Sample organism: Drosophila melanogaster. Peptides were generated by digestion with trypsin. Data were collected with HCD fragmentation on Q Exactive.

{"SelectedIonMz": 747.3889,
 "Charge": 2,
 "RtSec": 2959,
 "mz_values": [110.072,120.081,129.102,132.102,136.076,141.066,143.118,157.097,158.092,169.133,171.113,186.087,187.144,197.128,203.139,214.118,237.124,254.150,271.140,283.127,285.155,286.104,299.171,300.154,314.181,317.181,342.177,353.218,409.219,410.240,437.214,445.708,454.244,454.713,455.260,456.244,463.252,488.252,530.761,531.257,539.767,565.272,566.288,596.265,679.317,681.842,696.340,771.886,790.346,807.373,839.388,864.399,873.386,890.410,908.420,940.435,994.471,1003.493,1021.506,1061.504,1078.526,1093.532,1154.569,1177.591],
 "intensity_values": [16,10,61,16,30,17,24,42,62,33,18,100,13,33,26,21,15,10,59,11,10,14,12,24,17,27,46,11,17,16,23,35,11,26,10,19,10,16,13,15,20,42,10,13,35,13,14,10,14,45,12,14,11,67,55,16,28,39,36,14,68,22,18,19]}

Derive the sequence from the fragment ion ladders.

The 2+ precursor ion, m/z 747.3889, has neutral mass 1492.763 Da.

The y series is read from the C-terminus and starts from water plus a proton (19.018):
y1 132.102: +113.084 = L/I
y2 203.139: +71.037 = A
y3 317.181: +114.042 = N
Intact peptide (MH+) less the final y ion: 1176.59 = a stretch that the mass alone does not identify

From a start of one proton (1.007), the b ions read from the N-terminal end:
b 300.154: +299.147 = a gap that fits L/I + W (order open)
b 437.214: +137.060 = H
b 565.272: +128.058 = Q
b 679.317: +114.045 = N
b 807.373: +128.056 = Q
b 908.420: +101.047 = T
b 1021.506: +113.086 = L/I
b 1078.526: +57.020 = G
b 1177.591: +99.065 = V
MH+ minus water minus the last b ion: 298.17 = a stretch that the mass alone does not identify

What the steps support is <299.147>HQNQTLGVNAL; they leave the rest open. L is written for L/I.

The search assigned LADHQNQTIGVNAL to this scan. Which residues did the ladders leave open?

299.147 = LAD (calculated 299.148)
Its calculated mass is 1492.763 Da, and the precursor gives 1492.763.

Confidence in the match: confident
What each peak is: immonium H = 110.072 | int(GV-CO) = 129.102 | y(1) = 132.102 | int(IG-CO) = 143.118 | int(GV) = 157.097 | int(NA-CO) = 158.092 | int(IG) = 171.113 | int(NA) = 186.087 | y(2) = 203.139 | int(VN) = 214.118 | int(GVN) = 271.140 | int(VNA) = 285.155 | y(3)-H2O = 299.171 | b(3) = 300.154 | y(3) = 317.181 | int(GVNA) = 342.177 | a(4) = 409.219 | b(4) = 437.214 | b(8)-H2O^2+ = 445.708 | b(8)^2+ = 454.713 | y(5)-NH3 = 456.244 | b(10)-H2O^2+ = 530.761 | b(10)-NH3^2+ = 531.257 | b(10)^2+ = 539.767 | b(5) = 565.272 | b(6) = 679.317 | b(13)^2+ = 681.842 | b(7)-NH3 = 790.346 | b(7) = 807.373 | b(8)-H2O = 890.410 | b(8) = 908.420 | b(9)-H2O = 1003.493 | b(9) = 1021.506 | b(10)-NH3 = 1061.504 | b(10) = 1078.526 | b(11) = 1177.591